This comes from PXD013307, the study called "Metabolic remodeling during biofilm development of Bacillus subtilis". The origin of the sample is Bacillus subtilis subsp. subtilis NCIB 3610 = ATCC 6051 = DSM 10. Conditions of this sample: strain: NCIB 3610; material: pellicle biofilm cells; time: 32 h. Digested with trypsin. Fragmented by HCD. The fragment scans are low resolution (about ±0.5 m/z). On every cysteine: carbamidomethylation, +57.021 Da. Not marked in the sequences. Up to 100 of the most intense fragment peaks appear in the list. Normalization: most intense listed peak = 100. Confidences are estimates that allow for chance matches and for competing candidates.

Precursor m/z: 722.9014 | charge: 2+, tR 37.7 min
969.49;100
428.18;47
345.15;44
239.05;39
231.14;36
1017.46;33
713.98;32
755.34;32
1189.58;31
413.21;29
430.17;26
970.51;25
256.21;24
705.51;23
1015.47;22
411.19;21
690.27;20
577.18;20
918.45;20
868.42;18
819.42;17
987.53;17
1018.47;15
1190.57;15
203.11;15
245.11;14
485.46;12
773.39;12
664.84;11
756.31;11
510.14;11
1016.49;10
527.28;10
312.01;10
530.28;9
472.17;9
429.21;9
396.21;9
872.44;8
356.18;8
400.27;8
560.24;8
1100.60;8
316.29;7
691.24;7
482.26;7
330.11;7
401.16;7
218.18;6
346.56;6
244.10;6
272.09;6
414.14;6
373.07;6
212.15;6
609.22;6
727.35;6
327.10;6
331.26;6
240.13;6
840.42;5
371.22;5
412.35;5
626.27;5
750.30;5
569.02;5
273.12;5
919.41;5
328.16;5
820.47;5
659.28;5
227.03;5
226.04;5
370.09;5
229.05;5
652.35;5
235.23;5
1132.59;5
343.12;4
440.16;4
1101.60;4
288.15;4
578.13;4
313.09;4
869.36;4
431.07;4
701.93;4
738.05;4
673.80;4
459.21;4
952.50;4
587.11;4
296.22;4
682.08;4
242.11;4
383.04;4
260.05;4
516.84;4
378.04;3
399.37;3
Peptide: VRGDVVEIFPASR [99%]
Monoisotopic mass: 1443.7834 Da
Matched intensity: 54%
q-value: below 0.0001
Protein: UvrABC system protein B (uvrB, P37954)
Precursor neutral mass: 1443.788 Da
Fragment assignments: 239.05 is b2-NH3; 244.10 is y2-H2O; 245.11 is y2-NH3; 256.21 is b2; 296.22 is b3-NH3; 400.27 is a4; 411.19 is b4-NH3; 412.35 is b4-NH3 isotope; 413.21 is y4-NH3; 414.14 is y4-NH3 isotope; 428.18 is b4; 429.21 is b4 isotope; 430.17 is y4; 431.07 is y4 isotope; 510.14 is b5-NH3; 527.28 is b5; 560.24 is y5-NH3; 577.18 is y5; 578.13 is y5 isotope; 609.22 is b6-NH3; 626.27 is b6; 690.27 is y6; 691.24 is y6 isotope; 713.98 is prec-H2O(2+); 727.35 is a7; 755.34 is b7; 756.31 is b7 isotope; 819.42 is y7; 820.47 is y7 isotope; 840.42 is a8; 868.42 is b8; 869.36 is b8 isotope; 918.45 is y8; 919.41 is y8 isotope; 987.53 is a9; 1015.47 is b9; 1016.49 is b9 isotope; 1017.46 is y9; 1018.47 is y9 isotope; 1132.59 is y10; 1189.58 is y11; 1190.57 is y11 isotope